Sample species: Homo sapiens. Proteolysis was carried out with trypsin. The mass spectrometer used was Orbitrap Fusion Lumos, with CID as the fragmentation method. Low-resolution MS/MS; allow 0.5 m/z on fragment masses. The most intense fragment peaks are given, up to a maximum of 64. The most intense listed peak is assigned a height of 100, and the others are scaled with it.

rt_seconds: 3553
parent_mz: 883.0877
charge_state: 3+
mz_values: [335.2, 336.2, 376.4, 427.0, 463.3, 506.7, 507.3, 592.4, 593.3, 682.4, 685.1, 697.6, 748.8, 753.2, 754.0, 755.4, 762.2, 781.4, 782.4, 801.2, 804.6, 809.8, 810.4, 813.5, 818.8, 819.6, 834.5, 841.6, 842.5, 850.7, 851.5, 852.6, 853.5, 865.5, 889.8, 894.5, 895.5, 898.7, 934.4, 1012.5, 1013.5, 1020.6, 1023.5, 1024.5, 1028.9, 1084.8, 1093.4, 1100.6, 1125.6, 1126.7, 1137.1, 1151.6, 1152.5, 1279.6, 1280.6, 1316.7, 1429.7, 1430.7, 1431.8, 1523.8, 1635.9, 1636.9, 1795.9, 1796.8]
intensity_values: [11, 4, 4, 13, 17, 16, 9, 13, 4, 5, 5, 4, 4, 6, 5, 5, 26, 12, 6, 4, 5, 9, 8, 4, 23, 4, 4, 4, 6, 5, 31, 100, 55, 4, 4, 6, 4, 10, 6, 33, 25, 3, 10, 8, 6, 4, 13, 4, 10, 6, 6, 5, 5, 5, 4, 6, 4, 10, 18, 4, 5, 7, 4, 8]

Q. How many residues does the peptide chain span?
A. Residue count: 20.

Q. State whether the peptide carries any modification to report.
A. Yes. Present: carbamidomethylation on C15 and a TMT 6/10/11-plex tag on K20.

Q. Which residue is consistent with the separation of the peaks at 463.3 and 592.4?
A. For a gap of 129.1, the match is glutamate (E), with residue mass 129.0.

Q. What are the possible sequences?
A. NETHAEVLEQQNELC(cam)PYESK(tmt)
ID confidence: very strong

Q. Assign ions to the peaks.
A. 852.6 y(5), 853.5 y(5)+i, 1012.5 y(6), 762.2 b(13)^2, 1013.5 y(6)+i, 818.8 b(14)^2, 463.3 y(2), 506.7 y(6)^2, 592.4 y(3), 427.0 y(5)^2, 1093.4 b(18)^2, 781.4 b(7), 1023.5 b(9), 1125.6 y(7), 898.7 b(15)^2, 809.8 b(14)-H2O^2 or b(14)-NH3^2, 1024.5 b(9)+i, 1126.7 y(7)+i, 894.5 b(8), 782.4 b(7)+i, 1635.9 b(14), 1151.6 b(10), 755.4 y(4), 1279.6 b(11), 682.4 b(6), 685.1 y(9)^2, 1280.6 b(11)+i, 593.3 y(3)+i, 895.5 b(8)+i, 834.5 y(5)-H2O, 376.4 y(1), 1795.9 b(15), 697.6 b(12)^2

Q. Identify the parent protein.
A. DNA excision repair protein ERCC-5 (ERCC5, P28715), residues 536 to 555.

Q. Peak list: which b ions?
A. b6, b7, b8, b9, b10, b11, b12, b13, b14, b15 and b18.

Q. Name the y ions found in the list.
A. y1, y2, y3, y4, y5, y6, y7 and y9.